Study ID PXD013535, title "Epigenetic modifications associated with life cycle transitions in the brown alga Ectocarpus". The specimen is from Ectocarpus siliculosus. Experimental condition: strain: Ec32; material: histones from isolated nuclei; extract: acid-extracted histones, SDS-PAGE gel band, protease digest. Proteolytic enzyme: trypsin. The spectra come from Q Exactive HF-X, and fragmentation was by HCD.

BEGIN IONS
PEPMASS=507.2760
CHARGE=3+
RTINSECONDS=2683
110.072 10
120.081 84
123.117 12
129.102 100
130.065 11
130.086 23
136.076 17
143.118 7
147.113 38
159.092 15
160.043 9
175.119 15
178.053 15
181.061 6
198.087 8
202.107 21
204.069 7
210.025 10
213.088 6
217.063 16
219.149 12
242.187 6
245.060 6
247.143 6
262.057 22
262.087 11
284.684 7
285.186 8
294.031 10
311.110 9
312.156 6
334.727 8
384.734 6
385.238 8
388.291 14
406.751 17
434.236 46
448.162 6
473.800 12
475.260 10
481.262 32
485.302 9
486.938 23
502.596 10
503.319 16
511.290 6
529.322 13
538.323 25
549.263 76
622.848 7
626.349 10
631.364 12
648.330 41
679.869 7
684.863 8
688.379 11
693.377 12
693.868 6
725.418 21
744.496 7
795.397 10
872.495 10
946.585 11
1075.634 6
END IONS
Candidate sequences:
* LTKAPDVFVDGTTR 90%
Calculated mass: 1518.8042 Da | Precursor mass error: +1.3 ppm | Intensity explained: 30% | Bonds covered: 6 of 13 | Protein match: RHD3b, RHD3/Sey1 family GTPase involved in the ER-to-Golgi traffic (RHD3b, D7FSH8) | Position in protein: 537-550 | Taxon: Ectocarpus siliculosus | Measured neutral mass: 1518.806 Da
Interpreted peaks: 120.081 -> immonium F, 175.119 -> y1, 312.156 -> int. PDV, 434.236 -> y4, 549.263 -> y5, 626.349 -> b6, 648.330 -> y6, 725.418 -> b7, 795.397 -> y7, 872.495 -> b8
Probable second peptide in the scan: M[Oxidation]NWETTLKDLKK [z=3] - 147.113 -> y1, 262.087 -> b2, 388.291 -> y3, 448.162 -> b3, 503.319 -> y4, 744.496 -> y6, 1075.634 -> y9